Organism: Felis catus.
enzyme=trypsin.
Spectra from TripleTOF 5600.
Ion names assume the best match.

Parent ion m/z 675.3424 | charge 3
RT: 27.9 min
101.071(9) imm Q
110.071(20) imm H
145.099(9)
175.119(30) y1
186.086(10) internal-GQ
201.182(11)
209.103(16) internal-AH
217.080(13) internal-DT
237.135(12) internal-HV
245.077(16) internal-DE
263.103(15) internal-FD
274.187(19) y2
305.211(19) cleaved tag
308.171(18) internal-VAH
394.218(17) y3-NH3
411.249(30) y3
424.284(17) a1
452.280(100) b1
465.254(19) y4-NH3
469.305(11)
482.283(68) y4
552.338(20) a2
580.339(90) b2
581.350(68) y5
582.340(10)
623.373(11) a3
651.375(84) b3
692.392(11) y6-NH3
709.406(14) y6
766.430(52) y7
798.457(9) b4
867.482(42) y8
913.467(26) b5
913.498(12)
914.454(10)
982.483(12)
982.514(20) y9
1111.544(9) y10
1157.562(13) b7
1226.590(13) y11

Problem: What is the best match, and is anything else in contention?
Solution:
1. [iTRAQ8plex]-FQAFDEDTGQVAHVR (high, 99%)

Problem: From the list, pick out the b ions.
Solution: b1, b2, b3, b4, b5 and b7.

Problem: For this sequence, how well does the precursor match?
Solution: Theoretical m/z 675.3428; mass error -0.6 ppm.

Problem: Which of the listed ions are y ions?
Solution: y1, y2, y3, y4, y5, y6, y7, y8, y9, y10 and y11.

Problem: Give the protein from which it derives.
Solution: Cadherin domain-containing protein (DSG2, A0ABI7XP77), residues 609 to 623.